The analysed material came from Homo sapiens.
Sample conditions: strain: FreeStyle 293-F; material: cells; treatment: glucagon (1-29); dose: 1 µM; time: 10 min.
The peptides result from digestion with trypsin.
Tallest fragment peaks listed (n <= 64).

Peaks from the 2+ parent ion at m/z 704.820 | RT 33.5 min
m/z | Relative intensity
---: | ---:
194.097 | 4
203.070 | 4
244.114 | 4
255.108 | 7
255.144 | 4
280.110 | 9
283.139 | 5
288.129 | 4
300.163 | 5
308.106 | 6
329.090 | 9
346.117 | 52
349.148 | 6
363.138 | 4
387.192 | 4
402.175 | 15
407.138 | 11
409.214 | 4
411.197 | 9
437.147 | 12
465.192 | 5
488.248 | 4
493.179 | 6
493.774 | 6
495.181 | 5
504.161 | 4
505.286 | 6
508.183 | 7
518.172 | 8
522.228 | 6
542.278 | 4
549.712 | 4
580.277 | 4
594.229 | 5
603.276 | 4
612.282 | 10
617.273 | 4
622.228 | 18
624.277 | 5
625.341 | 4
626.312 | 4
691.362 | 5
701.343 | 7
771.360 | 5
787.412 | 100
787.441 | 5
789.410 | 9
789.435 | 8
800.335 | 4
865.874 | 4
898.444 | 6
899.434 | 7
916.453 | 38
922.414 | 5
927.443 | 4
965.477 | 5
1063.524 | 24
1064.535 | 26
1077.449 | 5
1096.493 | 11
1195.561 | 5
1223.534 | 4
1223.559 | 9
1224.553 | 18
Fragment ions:
280.110 → internal-C(cam)F-CO
283.139 → internal-PAN
308.106 → internal-C(cam)F
329.090 → b3-NH3
346.117 → b3
411.197 → internal-PANQ
437.147 → internal-C(cam)FE
465.192 → a4
488.248 → y4-NH3
493.179 → b4
505.286 → y4
508.183 → internal-AC(cam)FE
594.229 → a5
603.276 → y10-H2O++
612.282 → y10++
622.228 → b5
787.412 → y7
898.444 → y8-H2O
899.434 → y8-NH3
916.453 → y8
1063.524 → y9
1064.535 → y9 13C
1223.559 → y10
Rank 1: NAC(cam)FEPANQMVK, 90%
Formula: C59H93N17O19S2
Monoisotopic mass: 1407.6275 Da
Explained intensity: 62%
Bond coverage: 5 of 11
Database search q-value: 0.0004
Observed mass: 1407.625 Da
Cleavage: one end was not made by the enzyme
Stretches of unproven order: N1-A2, P6-N8, Q9-K12